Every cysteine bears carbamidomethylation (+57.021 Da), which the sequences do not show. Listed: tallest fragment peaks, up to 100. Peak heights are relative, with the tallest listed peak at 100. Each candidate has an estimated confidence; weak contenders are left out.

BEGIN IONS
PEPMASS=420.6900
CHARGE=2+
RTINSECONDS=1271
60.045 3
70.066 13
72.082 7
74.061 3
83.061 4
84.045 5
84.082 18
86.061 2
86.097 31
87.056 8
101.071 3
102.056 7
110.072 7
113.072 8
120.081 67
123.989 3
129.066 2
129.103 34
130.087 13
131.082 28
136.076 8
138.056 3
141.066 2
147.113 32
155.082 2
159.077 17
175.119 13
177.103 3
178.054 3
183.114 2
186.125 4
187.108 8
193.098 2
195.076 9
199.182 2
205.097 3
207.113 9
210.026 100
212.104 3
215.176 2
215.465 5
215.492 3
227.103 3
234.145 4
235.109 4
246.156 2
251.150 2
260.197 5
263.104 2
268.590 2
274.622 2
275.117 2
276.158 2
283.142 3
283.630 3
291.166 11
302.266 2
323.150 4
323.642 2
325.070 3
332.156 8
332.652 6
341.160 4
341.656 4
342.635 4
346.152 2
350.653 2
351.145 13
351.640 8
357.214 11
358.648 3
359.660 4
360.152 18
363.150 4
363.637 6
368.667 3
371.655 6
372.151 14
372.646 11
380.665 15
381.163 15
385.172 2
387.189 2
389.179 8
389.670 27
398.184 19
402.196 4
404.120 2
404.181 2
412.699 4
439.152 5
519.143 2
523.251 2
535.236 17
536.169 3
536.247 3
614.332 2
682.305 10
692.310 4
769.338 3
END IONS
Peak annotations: 147.113 is y1+ +K, 234.145 is y2+ +S, 291.166 is y3+ +G, 535.236 is y5+ +DE, 682.305 is y6+ +F, 341.656 is y6++, 769.338 is y7+ +S, 385.172 is y7++, 159.077 is b2+ +AS, 129.103 is y1-H2O+, 130.087 is y1-NH3+, 402.196 is y4-H2O+, 332.652 is y6-H2O++, 141.066 is b2-H2O+, 131.082 is a2+, 60.045 is Imm-S, 84.045 is Imm-E-H2O, 84.082 is Imm-K-NH3, 102.056 is Imm-E, 120.081 is Imm-F
Likeliest peptide: ASFDEGSK (confident, 99%)
Calculated mass: 839.3661 Da
Error: -0.8 ppm
Share of listed intensity explained: 34%
Bond coverage: 6 of 7
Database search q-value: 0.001
Neutral mass: 839.365 Da
Stretches of unproven order: D4-E5

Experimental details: Species of origin: Ectocarpus siliculosus. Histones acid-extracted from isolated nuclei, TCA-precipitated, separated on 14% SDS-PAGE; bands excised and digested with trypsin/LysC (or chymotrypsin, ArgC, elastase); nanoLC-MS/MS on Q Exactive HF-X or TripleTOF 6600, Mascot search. Conditions of this sample: strain: Ec32; material: histones from isolated nuclei; extract: acid-extracted histones, SDS-PAGE gel band, protease digest. The digestion used trypsin. The peptide ions were fragmented by HCD; the mass spectrometer was Q Exactive HF-X.